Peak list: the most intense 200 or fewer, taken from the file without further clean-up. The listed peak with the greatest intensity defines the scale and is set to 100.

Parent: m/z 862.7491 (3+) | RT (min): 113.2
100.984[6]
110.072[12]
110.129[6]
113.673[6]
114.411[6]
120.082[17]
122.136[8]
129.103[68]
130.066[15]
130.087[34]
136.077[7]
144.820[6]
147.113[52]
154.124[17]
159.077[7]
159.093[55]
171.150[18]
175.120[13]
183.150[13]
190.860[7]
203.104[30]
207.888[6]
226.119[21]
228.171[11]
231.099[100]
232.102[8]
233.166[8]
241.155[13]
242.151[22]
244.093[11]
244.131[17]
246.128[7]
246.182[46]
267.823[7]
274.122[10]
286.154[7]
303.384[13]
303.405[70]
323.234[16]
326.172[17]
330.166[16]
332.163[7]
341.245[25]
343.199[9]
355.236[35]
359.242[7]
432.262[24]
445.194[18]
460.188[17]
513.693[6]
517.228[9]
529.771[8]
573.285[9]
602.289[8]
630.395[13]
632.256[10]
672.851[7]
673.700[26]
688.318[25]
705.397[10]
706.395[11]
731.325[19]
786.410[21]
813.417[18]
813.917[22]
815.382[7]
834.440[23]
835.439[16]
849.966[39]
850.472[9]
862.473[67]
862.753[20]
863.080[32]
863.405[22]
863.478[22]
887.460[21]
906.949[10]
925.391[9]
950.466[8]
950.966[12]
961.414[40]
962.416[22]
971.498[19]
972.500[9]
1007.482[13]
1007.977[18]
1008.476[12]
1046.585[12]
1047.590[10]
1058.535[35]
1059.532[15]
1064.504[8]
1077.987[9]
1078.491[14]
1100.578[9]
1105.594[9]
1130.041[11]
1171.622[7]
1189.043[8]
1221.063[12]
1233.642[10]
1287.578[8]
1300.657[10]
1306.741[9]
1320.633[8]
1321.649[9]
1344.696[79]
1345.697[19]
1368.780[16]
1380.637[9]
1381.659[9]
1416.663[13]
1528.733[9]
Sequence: TEVDKDSGEPLDELSHESSVWVK, 0.99
Chemical formula: C111H172N28O43 | Mass error: +4.7 ppm | Protein's organism: Drosophila melanogaster | Precursor neutral mass: 2585.225 Da | Order not shown by the fragments: T1-E2, S7-E9, P10-D12, S18-V20
Assigned peaks: b2 (231.099); y1-H2O (129.103); imm W (159.093); y1 (147.113); y2 (246.182); b9 (961.414); y9 (1058.535); y1-NH3 (130.087); prec 3+ isotope (863.080); a2 (203.104); b6 (688.318); y3 (432.262); y7 (834.440); b9 isotope (962.416); y14 2+ isotope (813.917); prec 3+ (862.753); y8 (971.498); y18 2+ isotope (1007.977); y14 2+ (813.417); b4 (445.194); int PLD (326.172); y7 isotope (835.439); b3 (330.166); y9 isotope (1059.532); b20 2+ isotope (1078.491); y18 2+ (1007.482); imm H (110.072); y18 2+ 2nd isotope (1008.476); y2-H2O (228.171); y6 (705.397); y11 (1300.657); int VDK (343.199); b20 2+ (1077.987); b5 (573.285); y8 isotope (972.500); b2 isotope (232.102); y9 2+ (529.771); y10 (1171.622)

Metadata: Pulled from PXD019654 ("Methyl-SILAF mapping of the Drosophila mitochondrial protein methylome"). Origin (species): Drosophila melanogaster. Enzymatic digestion was performed using trypsin. Fragmentation = HCD.